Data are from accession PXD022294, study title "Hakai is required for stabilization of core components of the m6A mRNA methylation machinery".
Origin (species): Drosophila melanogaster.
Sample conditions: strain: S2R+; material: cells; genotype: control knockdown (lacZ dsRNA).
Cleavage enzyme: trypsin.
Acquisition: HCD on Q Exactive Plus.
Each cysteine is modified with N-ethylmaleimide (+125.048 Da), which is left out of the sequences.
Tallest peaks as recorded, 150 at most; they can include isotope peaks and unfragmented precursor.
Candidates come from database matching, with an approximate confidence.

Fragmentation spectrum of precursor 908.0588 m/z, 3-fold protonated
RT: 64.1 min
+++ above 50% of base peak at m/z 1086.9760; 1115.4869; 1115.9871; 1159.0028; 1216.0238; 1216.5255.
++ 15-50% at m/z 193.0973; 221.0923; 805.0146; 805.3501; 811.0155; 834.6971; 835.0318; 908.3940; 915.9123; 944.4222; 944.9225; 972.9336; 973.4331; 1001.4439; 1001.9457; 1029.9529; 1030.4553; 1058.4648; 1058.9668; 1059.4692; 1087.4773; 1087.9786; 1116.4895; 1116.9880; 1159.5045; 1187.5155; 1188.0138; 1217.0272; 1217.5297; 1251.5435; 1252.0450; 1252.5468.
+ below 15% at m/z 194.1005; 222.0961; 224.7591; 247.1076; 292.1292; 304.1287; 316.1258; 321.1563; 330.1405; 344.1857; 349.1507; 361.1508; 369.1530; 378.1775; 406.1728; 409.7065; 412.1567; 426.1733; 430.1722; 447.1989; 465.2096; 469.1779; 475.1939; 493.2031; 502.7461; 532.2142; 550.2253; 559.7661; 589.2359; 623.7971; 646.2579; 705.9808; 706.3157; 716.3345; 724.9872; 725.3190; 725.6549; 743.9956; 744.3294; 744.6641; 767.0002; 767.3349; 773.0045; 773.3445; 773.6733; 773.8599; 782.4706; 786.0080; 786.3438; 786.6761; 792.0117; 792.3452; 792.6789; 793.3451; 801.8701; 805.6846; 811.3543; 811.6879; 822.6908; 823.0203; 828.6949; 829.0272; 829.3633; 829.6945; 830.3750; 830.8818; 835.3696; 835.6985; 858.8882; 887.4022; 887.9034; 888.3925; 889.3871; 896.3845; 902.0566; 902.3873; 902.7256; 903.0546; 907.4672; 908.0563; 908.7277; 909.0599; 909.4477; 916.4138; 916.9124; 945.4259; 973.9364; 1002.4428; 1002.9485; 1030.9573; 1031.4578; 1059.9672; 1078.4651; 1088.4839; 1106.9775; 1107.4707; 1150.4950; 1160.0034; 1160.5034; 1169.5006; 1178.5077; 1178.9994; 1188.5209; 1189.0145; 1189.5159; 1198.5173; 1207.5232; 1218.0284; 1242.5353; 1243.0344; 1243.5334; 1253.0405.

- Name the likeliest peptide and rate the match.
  {"GYAGGSGGGGGGGGGGGGGGGQQNWMQNNRR": 0.99}

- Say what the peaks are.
  344.1857	y5^2+
409.7065	y6^2+
502.7461	y7^2+
559.7661	y8^2+
623.7971	y9^2+
716.3345	y11^2+
801.8701	y14^2+
830.3750	y15^2+
858.8882	y16^2+
887.4022	y17^2+
915.9123	y18^2+
944.4222	y19^2+
972.9336	y20^2+
1001.4439	y21^2+
1029.9529	y22^2+
1058.4648	y23^2+
1086.9760	y24^2+
1115.4869	y25^2+
1159.0028	y26^2+
1187.5155	y27^2+
1216.0238	y28^2+
811.0155	y28^3+
1251.5435	y29^2+
834.6971	y29^3+
221.0923	b2
292.1292	b3
349.1507	b4
406.1728	b5
493.2031	b6
550.2253	b7
1078.4651	y24-NH3^2+
1106.9775	y25-NH3^2+
1150.4950	y26-NH3^2+
1178.5077	y27-H2O^2+
1242.5353	y29-H2O^2+
475.1939	b6-H2O
532.2142	b7-H2O
589.2359	b8-H2O
646.2579	b9-H2O
193.0973	a2
321.1563	a4
378.1775	a5
465.2096	a6
902.0566	prec-H2O^3+
908.0563	prec^3+
194.1005	a2 M+1
222.0961	b2 M+1
811.3543	y28^3+ M+1
811.6879	y28^3+ M+2
830.8818	y15^2+ M+1
835.0318	y29^3+ M+1
835.3696	y29^3+ M+2
835.6985	y29^3+ M+3
887.9034	y17^2+ M+1
902.3873	prec-H2O^3+ M+1
902.7256	prec-H2O^3+ M+2
903.0546	prec-H2O^3+ M+3
908.3940	prec^3+ M+1
908.7277	prec^3+ M+2
909.0599	prec^3+ M+3
916.4138	y18^2+ M+1
916.9124	y18^2+ M+2
944.9225	y19^2+ M+1
945.4259	y19^2+ M+2
973.4331	y20^2+ M+1
973.9364	y20^2+ M+2
1001.9457	y21^2+ M+1
1002.4428	y21^2+ M+2
1002.9485	y21^2+ M+3
1030.4553	y22^2+ M+1
1030.9573	y22^2+ M+2
1031.4578	y22^2+ M+3
1058.9668	y23^2+ M+1
1059.4692	y23^2+ M+2
1059.9672	y23^2+ M+3
1087.4773	y24^2+ M+1
1087.9786	y24^2+ M+2
1088.4839	y24^2+ M+3
1107.4707	y25-NH3^2+ M+1
1115.9871	y25^2+ M+1
1116.4895	y25^2+ M+2
1116.9880	y25^2+ M+3
1159.5045	y26^2+ M+1
1160.0034	y26^2+ M+2
1160.5034	y26^2+ M+3
1178.9994	y27-H2O^2+ M+1
1188.0138	y27^2+ M+1
1188.5209	y27^2+ M+2
1189.0145	y27^2+ M+3
1216.5255	y28^2+ M+1
1217.0272	y28^2+ M+2
1217.5297	y28^2+ M+3
1243.0344	y29-H2O^2+ M+1
1243.5334	y29-H2O^2+ M+2
1252.0450	y29^2+ M+1
1252.5468	y29^2+ M+2
1253.0405	y29^2+ M+3